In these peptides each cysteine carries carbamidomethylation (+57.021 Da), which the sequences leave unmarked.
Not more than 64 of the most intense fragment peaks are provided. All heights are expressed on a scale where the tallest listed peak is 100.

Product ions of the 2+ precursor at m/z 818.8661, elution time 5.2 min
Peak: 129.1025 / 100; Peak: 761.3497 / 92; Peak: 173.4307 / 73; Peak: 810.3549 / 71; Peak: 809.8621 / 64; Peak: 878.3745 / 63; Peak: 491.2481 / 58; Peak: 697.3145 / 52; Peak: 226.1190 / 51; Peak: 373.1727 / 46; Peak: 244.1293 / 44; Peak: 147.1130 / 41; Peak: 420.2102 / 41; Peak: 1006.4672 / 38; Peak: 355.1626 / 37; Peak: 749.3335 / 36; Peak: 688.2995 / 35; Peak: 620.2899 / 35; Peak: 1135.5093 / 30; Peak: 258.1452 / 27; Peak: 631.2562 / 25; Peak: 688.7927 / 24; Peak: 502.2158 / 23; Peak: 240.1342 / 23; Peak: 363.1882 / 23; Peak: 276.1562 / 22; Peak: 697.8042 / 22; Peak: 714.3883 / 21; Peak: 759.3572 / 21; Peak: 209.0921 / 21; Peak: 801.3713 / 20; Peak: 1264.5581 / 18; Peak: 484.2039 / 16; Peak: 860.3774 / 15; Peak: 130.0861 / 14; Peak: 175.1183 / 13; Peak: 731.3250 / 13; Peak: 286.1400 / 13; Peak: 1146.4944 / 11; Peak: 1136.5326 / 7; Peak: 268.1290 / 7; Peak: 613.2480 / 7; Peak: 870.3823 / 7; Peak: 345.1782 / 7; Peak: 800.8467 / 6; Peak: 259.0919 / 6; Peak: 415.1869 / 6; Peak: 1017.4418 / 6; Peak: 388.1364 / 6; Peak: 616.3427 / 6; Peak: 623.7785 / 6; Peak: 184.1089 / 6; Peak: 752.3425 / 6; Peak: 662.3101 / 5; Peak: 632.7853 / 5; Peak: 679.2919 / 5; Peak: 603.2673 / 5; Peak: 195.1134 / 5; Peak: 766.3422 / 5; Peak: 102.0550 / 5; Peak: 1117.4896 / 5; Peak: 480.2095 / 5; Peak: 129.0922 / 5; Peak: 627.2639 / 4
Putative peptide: DKEEEKEEEAGSEK (prob. 99%)
Mods: none | Calculated mass: 1635.7112 Da | Intensity explained: 77% | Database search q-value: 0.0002
Identified fragments:
mz,ion
147.1130,y1
276.1562,y2
363.1882,y3
420.2102,y4
491.2481,y5
620.2899,y6
749.3335,y7
878.3745,y8
1006.4672,y9
1135.5093,y10
1264.5581,y11
632.7853,y11^2
761.3497,y13^2
244.1293,b2
373.1727,b3
502.2158,b4
631.2562,b5
759.3572,b6
1017.4418,b8
1146.4944,b9
129.1025,y1-H2O
130.0861,y1-NH3
258.1452,y2-H2O
603.2673,y6-NH3
731.3250,y7-H2O
623.7785,y11-H2O^2
688.2995,y12-H2O^2
688.7927,y12-NH3^2
752.3425,y13-H2O^2
226.1190,b2-H2O
355.1626,b3-H2O
484.2039,b4-H2O
613.2480,b5-H2O
870.3823,b7-H2O
345.1782,a3
809.8621,prec-H2O^2
810.3549,prec-NH3^2
259.0919,internal EE
388.1364,internal EEE
102.0550,Imm-E

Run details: The sample material stems from Arabidopsis thaliana. Recorded for this sample: strain: T87 cell line; material: cultured cells; genotype: stably expressing 3xFLAG-10xHis-NRPE1 and GFP; extract: anti-FLAG affinity purified Pol V complex; medium: JPL3 medium. For digestion, trypsin was used. Peptides were fragmented with HCD and the spectra were recorded on Q Exactive.